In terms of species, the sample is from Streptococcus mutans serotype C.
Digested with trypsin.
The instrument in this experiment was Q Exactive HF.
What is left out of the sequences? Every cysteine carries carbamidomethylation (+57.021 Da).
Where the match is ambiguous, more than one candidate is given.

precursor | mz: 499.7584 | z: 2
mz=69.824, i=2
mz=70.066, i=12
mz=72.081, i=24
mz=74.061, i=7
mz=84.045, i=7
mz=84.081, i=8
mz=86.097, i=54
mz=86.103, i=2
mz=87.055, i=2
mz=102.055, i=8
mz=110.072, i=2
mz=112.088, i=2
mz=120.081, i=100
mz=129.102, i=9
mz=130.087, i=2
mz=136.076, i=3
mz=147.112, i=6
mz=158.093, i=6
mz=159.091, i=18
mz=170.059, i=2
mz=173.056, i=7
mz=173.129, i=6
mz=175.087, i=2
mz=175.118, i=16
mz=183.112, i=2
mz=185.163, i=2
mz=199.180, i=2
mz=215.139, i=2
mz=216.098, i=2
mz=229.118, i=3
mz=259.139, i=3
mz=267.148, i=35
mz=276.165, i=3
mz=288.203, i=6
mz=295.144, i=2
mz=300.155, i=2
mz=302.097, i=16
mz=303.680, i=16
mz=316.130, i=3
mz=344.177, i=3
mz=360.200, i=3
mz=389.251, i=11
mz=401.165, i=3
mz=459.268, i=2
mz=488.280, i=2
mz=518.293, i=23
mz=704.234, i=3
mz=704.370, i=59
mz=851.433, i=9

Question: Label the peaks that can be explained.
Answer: 74.061 is Imm-T, 84.045 is Imm-E-H2O, 86.097 is Imm-L/I, 102.055 is Imm-E, 112.088 is Imm-R-NH3, 120.081 is Imm-F, 158.093 is y1-NH3, 159.091 is Imm-W, 175.118 is y1, 215.139 is internal-LT, 259.139 is y2-NH3, 267.148 is a2, 276.165 is y2, 295.144 is b2, 316.130 is internal-WE, 344.177 is y5-NH3++, 389.251 is y3, 518.293 is y4, 704.370 is y5, 851.433 is y6

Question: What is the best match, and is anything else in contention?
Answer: FFWELTR - 0.99

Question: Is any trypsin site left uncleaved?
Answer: No missed cleavages.

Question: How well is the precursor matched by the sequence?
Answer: Calc. m/z 499.7584, error +0.1 ppm.